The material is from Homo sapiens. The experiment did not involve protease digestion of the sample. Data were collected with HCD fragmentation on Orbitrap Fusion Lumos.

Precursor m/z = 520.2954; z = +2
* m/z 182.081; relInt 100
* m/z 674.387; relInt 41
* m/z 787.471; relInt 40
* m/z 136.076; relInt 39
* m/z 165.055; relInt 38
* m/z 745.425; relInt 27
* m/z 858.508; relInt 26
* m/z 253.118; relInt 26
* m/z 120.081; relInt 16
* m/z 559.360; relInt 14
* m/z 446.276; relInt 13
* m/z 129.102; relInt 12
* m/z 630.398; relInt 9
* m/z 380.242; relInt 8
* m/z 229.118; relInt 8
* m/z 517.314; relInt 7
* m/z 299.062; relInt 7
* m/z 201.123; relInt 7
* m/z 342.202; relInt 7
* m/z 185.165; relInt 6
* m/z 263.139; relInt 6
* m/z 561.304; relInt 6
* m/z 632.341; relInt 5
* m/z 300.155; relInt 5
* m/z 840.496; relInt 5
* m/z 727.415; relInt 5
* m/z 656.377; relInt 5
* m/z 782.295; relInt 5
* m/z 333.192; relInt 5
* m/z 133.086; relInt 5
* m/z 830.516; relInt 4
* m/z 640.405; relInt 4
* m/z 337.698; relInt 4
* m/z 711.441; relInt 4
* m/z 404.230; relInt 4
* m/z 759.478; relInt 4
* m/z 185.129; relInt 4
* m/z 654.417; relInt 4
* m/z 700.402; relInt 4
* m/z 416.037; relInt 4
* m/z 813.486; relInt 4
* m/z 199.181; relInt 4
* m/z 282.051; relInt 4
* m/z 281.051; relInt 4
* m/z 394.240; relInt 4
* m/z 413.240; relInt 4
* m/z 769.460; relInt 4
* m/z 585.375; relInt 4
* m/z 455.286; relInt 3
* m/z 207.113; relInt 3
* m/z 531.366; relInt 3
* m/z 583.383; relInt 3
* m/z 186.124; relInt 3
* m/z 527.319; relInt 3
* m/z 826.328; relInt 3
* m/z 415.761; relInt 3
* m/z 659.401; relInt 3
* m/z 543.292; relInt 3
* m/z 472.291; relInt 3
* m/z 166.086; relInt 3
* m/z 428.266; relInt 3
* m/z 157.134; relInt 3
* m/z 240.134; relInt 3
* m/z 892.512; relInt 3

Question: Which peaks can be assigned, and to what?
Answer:
182.08 y1
253.12 y2
892.51 y8
333.19 b3
446.28 b4
559.36 b5
674.39 b6
337.70 b6^2
787.47 b7
394.24 b7^2
858.51 b8
428.27 b4-H2O
656.38 b6-H2O
769.46 b7-H2O
840.50 b8-H2O
531.37 a5
759.48 a7
830.52 a8
157.13 int LA-CO
185.13 int LA
186.12 int GK
201.12 int ID-CO
229.12 int ID
300.16 int DLA
342.20 int LID
413.24 int IDLA
455.29 int LIDL
120.08 immonium F
136.08 immonium Y

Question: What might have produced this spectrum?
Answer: {"FGKLIDLAY": "high"}